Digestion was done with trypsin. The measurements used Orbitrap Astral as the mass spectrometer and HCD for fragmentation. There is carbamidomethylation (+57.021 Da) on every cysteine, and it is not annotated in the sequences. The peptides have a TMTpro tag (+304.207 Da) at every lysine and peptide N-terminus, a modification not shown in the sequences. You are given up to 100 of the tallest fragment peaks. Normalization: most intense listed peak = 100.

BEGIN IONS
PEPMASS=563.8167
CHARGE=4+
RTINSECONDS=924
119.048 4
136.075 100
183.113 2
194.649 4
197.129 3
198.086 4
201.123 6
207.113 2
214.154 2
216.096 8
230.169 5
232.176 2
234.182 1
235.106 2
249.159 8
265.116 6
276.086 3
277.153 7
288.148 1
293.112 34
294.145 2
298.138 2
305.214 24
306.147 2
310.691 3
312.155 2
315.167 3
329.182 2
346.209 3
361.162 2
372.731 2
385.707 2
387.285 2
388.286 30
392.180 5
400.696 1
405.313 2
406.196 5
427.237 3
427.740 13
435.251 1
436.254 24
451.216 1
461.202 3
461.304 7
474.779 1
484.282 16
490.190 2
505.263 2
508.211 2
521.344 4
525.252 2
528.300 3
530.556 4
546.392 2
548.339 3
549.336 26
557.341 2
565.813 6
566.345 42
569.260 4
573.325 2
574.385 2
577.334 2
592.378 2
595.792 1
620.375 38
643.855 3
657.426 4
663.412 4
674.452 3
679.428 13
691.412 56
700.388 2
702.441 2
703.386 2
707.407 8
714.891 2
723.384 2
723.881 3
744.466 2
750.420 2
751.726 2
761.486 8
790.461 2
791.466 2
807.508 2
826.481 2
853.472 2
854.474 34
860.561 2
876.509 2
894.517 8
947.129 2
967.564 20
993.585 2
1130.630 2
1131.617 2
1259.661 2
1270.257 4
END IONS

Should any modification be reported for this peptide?
No modifications to list.

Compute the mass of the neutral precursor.
In daltons, 2251.238, from (m/z − 1.00728) × 4.

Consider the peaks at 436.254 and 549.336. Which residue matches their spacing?
The spacing comes out at 113.082. That corresponds to leucine or isoleucine (L/I), residue mass 113.084.

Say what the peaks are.
  136.08 Y immonium
  198.09 internal SQ-H2O
  207.11 internal AY-CO
  216.10 internal SQ
  235.11 internal AY
  249.16 internal YL-CO
  265.12 internal YE-CO
  277.15 internal YL
  293.11 internal YE
  305.21 cleaved tag
  315.17 internal VSQ
  329.18 internal SQL
  392.18 internal YEV
  406.20 internal LYE
  436.25 b1
  505.26 internal LYEV
  521.34 a2
  546.39 internal LK
  548.34 y2-H2O
  549.34 b2
  566.35 y2
  569.26 internal YLYE
  592.38 a3
  620.38 b3
  663.41 a4
  674.45 internal QLK
  679.43 y3
  691.41 b4
  761.49 internal SQLK
  790.46 y4-NH3
  826.48 a5
  854.47 b5
  876.51 y5-H2O
  894.52 y5
  967.56 b6
  993.59 y6
  1130.63 b7
  1259.66 b8

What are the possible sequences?
#1 MLAAYLYEVSQLKD (confidence 99%)

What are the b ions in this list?
b1, b2, b3, b4, b5, b6, b7 and b8.

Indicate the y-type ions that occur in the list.
y2, y3, y5 and y6.

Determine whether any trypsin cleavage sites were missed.
Yes, 1: after K13.